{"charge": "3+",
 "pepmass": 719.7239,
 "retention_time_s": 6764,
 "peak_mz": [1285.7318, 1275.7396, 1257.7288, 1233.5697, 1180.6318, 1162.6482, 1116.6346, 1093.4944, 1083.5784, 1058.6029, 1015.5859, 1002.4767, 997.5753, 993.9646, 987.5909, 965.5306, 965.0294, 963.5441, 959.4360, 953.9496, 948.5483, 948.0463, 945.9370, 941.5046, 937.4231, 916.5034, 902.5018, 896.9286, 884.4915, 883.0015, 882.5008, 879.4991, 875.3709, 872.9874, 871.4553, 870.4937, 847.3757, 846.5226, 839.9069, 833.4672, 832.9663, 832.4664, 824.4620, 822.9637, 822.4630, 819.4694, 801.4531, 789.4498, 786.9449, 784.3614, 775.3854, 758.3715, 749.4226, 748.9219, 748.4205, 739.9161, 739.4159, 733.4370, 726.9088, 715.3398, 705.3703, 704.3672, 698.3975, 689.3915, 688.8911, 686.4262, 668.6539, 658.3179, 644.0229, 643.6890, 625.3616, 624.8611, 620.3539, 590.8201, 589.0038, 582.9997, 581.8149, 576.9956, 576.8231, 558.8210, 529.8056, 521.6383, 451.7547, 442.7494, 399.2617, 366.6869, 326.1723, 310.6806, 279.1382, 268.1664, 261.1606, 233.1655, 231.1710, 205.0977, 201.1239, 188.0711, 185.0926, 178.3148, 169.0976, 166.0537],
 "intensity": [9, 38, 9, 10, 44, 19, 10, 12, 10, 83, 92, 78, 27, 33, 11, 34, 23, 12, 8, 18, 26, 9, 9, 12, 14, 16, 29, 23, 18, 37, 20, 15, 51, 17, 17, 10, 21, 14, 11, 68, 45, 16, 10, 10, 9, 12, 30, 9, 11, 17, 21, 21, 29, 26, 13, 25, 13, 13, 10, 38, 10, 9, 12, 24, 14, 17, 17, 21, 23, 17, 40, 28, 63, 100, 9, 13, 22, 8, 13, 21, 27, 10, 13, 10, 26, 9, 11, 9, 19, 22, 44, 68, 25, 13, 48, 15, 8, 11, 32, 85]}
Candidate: DLPSTATSVNIPDLLPGRKY
Conf.: 90%
Other contenders: n/a
Modifications: none; Precursor mass error: +1.0 ppm; Intensity explained: 18%; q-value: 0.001; Protein's organism: Homo sapiens; Precursor neutral mass: 2156.150 Da; Residues whose order the peaks leave open: D1-L2, T7-V9, N10-I11, P12-D13, P16-Y20
Labelled peaks:
  201.1239 a(2)
  310.6806 y(5)²⁺
  326.1723 b(3)
  529.8056 y(9)²⁺
  620.3539 y(5)
  643.6890 y(18)³⁺
  644.0229 y(18)³⁺+i
  733.4370 y(6)
  786.9449 y(14)²⁺
  822.4630 y(15)²⁺
  822.9637 y(15)²⁺+i
  846.5226 y(7)
  872.9874 y(16)²⁺
  916.5034 y(17)²⁺
  965.0294 y(18)²⁺
  965.5306 y(18)²⁺+i
  1058.6029 y(9)
  1285.7318 y(11)

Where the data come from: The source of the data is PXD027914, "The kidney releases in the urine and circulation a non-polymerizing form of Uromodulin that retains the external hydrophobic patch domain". The origin of the sample is Homo sapiens. Conditions of this sample: method: Orbitrap Fusion Lumos, chymotrypsin digest, EThcD. The enzyme used for digestion was chymotrypsin. MS2 fragmentation method: HCD.